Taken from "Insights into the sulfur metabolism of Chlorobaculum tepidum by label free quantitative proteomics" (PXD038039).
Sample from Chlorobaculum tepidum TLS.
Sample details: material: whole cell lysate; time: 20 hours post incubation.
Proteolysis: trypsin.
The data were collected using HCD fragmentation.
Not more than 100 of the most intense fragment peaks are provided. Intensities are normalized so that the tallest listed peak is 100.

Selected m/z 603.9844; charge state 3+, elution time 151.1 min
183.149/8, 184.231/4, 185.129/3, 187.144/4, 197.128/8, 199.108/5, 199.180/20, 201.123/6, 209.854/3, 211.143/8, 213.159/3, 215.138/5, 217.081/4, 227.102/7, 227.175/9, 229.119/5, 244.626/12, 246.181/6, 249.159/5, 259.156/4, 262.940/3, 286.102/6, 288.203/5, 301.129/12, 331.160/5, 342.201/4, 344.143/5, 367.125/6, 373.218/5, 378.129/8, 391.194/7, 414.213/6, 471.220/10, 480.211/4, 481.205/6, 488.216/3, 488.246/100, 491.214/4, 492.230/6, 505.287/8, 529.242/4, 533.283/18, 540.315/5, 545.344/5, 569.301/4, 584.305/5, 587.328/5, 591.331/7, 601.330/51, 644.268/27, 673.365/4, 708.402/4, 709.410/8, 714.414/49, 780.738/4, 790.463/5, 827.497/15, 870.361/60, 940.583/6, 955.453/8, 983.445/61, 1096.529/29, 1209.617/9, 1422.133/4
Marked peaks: 488.246 y(4), 983.445 b(8), 870.361 b(7), 601.330 y(5), 714.414 y(6), 1096.529 b(9), 644.268 b(5), 199.180 internal-LL-CO, 827.497 y(7), 244.626 y(4)++, 301.129 b(2), 471.220 y(4)-NH3, 1209.617 b(10), 227.175 internal-LL, 955.453 a(8), 183.149 internal-LP-CO, 211.143 internal-LP, 227.102 internal-PE, 391.194 y(3), 492.230 b(8)++, 481.205 internal-HLDD, 201.123 internal-LD-CO, 414.213 b(3), 940.583 y(8), 229.119 internal-LD, 199.108 internal-PT, 584.305 y(5)-NH3, 344.143 internal-LDD, 217.081 internal-TD, 529.242 b(4)
Hits:
  YHLDDPELLLLPTDR (99%)
Mods: none | Chemical formula: C82H128N20O26 | Monoisotopic mass: 1808.9309 Da | Precursor mass error: +0.3 ppm | Bond coverage: 10 of 14 | Protein: Alpha-amylase family protein (CT0304, Q8KFM2) | Location: 23-37 | Organism: Chlorobaculum tepidum | Measured neutral mass: 1808.931 Da | Order not shown by the fragments: Y1-H2, P6-E7, T13-R15